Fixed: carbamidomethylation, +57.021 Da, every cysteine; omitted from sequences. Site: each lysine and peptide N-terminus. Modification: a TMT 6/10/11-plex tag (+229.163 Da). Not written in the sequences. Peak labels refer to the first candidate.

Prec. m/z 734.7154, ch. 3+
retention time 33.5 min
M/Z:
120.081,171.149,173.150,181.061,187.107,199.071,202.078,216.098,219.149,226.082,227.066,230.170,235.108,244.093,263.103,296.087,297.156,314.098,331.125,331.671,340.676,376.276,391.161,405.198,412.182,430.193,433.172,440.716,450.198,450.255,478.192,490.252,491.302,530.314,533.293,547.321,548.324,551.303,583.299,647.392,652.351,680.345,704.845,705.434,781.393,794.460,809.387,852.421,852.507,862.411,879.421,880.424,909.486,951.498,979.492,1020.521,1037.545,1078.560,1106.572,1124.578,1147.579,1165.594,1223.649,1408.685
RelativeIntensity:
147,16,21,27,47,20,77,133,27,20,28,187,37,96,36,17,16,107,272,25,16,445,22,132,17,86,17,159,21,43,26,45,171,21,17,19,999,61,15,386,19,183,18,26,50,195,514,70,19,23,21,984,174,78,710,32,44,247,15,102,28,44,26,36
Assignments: 376.276 [y1]; 491.302 [y2]; 548.324 [y3]; 647.392 [y4]; 794.460 [y5]; 909.486 [y6]; 1037.545 [y7]; 1124.578 [y8]; 1223.649 [y9]; 450.255 [b2]; 551.303 [b3]; 680.345 [b4]; 809.387 [b5]; 880.424 [b6]; 979.492 [b7]; 1078.560 [b8]; 1165.594 [b9]; 1408.685 [b11]; 530.314 [y3-18]; 1020.521 [y7-17]; 1106.572 [y8-18]; 533.293 [b3-18]; 862.411 [b6-18]; 1147.579 [b9-18]; 652.351 [a4]; 781.393 [a5]; 951.498 [a7]; 187.107 [internal VS]; 216.098 [internal SQ]; 235.108 [internal DF-28]; 244.093 [internal QD]; 263.103 [internal DF]; 331.125 [internal SQD]; 391.161 [internal QDF]; 430.193 [internal VSQD]; 478.192 [internal SQDF]; 120.081 [Imm-F]; 230.170 [tag ion]
Best hit: GYTEEAVVSQDFVGDK
Estimated confidence: very strong
Modifications: only the fixed ones; Calculated monoisotopic mass: 2201.1258 Da; Mass error: -0.6 ppm; Explained intensity: 87%; Source protein: Glyceraldehyde-3-phosphate dehydrogenase (gap, A0A411DKE2)

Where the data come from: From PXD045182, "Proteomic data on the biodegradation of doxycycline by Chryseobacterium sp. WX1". organism=Chryseobacterium sp. P567. Sample conditions: strain: WX1; material: cells; time: 24 h; medium: doxycycline degradation medium. The proteins had been digested by trypsin. The peptide ions were fragmented by HCD; the mass spectrometer was Orbitrap Exploris 480.